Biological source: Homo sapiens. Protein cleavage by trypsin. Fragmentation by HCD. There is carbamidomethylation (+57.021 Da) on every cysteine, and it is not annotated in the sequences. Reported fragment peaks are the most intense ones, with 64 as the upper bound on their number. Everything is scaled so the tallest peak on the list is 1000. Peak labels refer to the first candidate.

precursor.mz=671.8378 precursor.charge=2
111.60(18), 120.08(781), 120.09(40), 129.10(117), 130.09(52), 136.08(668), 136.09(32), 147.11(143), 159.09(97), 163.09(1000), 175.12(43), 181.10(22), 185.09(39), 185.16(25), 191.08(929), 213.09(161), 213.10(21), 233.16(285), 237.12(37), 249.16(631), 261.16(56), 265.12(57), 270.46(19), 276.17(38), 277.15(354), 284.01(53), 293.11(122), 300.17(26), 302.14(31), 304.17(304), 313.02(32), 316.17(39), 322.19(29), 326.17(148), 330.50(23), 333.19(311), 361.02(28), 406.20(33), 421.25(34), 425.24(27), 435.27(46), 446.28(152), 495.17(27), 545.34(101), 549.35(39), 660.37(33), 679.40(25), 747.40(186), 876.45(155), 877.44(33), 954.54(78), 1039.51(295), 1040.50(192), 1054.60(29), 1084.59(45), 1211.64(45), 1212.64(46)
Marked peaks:
* 163.09 = a_1
* 191.08 = b_1
* 120.08 = immonium F
* 136.08 = immonium Y
* 249.16 = int. IY-CO
* 277.15 = int. IY
* 333.19 = y_2
* 304.17 = b_2
* 1039.51 = y_8
* 747.40 = y_6
* 876.45 = y_7
* 446.28 = y_3
* 147.11 = y_1
* 293.11 = int. YE
* 129.10 = y_1-H2O
* 545.34 = y_4
* 159.09 = immonium W
* 265.12 = int. YE-CO
* 130.09 = y_1-NH3
* 316.17 = y_2-NH3
* 276.17 = a_2
* 406.20 = int. IYE
* 660.37 = y_5
* 302.14 = int. SDV
* 495.17 = int. YESD
* 300.17 = int. LW
Putative peptide: (+43.01)-FIYESDVLWK (0.99)
Molecular formula: C65H91N13O18
Calculated mass: 1341.6605 Da
Precursor mass error: +0.4 ppm
Share of listed intensity explained: 79%
Backbone bonds with an ion: 9 of 9
Protein's organism: Homo sapiens
Observed mass: 1341.661 Da
Order not fixed by the main ion series: none